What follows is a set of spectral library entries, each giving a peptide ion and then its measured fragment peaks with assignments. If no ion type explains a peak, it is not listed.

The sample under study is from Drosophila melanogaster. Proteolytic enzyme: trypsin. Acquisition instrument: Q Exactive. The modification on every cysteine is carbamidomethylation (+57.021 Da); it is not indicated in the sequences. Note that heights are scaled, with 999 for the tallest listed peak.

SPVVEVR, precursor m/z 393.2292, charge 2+
[60.045, 66] a(1)
[70.066, 999] immonium P
[72.081, 759] immonium V
[84.045, 168] immonium E-H2O
[102.055, 65] immonium E
[157.097, 648] a(2)
[169.133, 338] int. PV-CO
[175.119, 354] y(1)
[185.092, 287] b(2)
[197.128, 183] int. PV
[274.186, 351] y(2)
[284.161, 79] b(3)
[349.712, 484] y(6)²⁺
[384.721, 167] precursor-NH3²⁺
[403.230, 93] y(3)
[502.299, 564] y(4)
[601.369, 408] y(5)
Match confidence: 0.99